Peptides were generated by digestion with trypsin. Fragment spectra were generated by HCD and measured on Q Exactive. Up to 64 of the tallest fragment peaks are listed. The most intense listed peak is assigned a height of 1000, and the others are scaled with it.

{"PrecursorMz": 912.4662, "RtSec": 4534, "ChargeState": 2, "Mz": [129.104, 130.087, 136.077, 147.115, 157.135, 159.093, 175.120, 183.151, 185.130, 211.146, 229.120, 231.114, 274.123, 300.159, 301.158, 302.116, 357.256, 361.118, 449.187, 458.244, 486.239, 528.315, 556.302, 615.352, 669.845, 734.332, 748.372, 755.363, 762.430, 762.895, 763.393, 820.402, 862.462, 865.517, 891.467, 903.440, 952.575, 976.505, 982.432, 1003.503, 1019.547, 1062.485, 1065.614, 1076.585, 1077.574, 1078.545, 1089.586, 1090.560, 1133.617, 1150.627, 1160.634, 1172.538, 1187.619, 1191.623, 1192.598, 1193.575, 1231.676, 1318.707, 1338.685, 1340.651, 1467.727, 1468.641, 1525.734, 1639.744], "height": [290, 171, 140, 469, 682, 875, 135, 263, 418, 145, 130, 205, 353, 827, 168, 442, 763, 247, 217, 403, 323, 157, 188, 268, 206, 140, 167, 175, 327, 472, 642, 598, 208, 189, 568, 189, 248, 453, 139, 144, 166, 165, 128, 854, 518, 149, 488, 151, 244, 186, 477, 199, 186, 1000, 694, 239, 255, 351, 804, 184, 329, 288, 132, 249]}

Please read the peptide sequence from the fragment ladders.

Precursor m/z = 912.4662, charge = 2+, neutral mass = 1822.918 Da.

y-ion series, C-terminus onward, starting at 19.018 (water plus a proton):
y1 147.115: +128.097 = K
y3 357.256: +210.141 = a mass that would fit L/I + P
y5 528.315: +171.059 = a mass that would fit G + N
y6 615.352: +87.037 = S
y7 762.430: +147.078 = F
y8 891.467: +129.037 = E
y9 1019.547: +128.080 = K
y10 1076.585: +57.038 = G
y11 1191.623: +115.038 = D
y12 1338.685: +147.062 = F
Step from the last y ion to MH+: 485.24 = residues not identified by this step

In the b series, reading runs from the N-terminus and begins at a proton (1.007):
b2 185.130: +184.123 = a mass that would fit A + L/I
b3 300.159: +115.029 = D
b4 486.239: +186.080 = W
b(n) 1062.485: +576.246 = residues not identified by this step

These steps get as far as [184.123]DWFDGKEFS[171.059][210.141]K, leaving the gaps open.

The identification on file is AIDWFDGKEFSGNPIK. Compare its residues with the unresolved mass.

Gap 184.123 -> AI (184.121)
Gap 171.059 -> GN (171.064)
Gap 210.141 -> PI (210.137)
Total: 1822.889 Da calculated, 1822.918 Da from the precursor.

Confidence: 0.99
Explained peaks:
129.104 y1-H2O
130.087 y1-NH3
147.115 y1
157.135 a2
159.093 imm W
183.151 int(PI-CO)
185.130 b2
211.146 int(PI)
229.120 int(ID)
274.123 int(DW-CO)
300.159 b3
302.116 int(DW)
357.256 y3
449.187 int(DWF)
458.244 a4
486.239 b4
528.315 y5
615.352 y6
669.845 y12++
734.332 b13++
762.430 y7
762.895 y13++
763.393 y13++ isotope
820.402 y14++
891.467 y8
1019.547 y9
1062.485 b9
1076.585 y10
1191.623 y11
1338.685 y12